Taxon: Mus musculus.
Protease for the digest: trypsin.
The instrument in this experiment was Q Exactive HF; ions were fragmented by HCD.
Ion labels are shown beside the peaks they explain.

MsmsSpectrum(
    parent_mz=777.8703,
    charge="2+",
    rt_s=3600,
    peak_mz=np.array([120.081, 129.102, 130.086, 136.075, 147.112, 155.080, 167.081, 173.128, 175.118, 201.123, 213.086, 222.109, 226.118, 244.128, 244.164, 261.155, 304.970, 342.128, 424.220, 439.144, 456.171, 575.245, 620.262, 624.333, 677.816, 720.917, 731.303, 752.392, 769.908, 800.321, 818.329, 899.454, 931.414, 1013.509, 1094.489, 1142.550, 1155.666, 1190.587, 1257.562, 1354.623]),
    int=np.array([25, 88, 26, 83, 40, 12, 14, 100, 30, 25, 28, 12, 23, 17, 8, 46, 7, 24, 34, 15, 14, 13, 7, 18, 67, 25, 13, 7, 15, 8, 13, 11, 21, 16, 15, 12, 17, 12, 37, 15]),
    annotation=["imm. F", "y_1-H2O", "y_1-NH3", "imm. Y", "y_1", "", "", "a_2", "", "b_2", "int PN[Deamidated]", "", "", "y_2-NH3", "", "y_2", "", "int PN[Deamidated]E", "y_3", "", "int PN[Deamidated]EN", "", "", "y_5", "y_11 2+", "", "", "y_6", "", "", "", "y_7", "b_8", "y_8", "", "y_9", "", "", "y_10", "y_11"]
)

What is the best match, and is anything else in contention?
SLPN[Deamidated]ENFQSLYNK
Match probability: 0.99

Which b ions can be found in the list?
b2 and b8.

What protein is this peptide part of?
RING finger protein 17 (Rnf17, Q99MV7), residues 927 to 939.

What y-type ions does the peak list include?
y1, y2, y3, y5, y6, y7, y8, y9, y10 and y11.